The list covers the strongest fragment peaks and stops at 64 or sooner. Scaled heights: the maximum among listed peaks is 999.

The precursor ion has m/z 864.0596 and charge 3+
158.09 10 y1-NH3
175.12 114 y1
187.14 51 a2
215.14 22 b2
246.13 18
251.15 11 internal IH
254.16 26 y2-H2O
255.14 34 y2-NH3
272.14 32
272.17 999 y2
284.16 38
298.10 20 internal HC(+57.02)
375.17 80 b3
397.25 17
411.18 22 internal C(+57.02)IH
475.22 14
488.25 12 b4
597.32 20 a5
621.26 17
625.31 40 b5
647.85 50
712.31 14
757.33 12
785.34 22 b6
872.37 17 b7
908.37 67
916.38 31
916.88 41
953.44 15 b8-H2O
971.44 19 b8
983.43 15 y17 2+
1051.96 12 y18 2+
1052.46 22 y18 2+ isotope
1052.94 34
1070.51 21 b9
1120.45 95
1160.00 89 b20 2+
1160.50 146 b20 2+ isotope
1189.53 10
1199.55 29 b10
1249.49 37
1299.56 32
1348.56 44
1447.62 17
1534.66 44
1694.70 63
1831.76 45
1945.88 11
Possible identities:
- TIC(+57.02)IHC(+57.02)SVVEPDTGEAYDRDPR	high, 99%
Mods: carbamidomethylation on C3 and carbamidomethylation on C6
Precursor mass error: -0.7 ppm
Intensity explained: 70%
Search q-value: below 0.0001
Taxon: Ruegeria pomeroyi
Stretches of unproven order: T1-I2, P11-D20

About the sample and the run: The study's record names Alteromonas macleodii and Ruegeria pomeroyi DSS-3. Conditions of this sample: strain: DSS-3; material: cells; medium: acetate. Digestion was done with trypsin. Instrument = Orbitrap Fusion.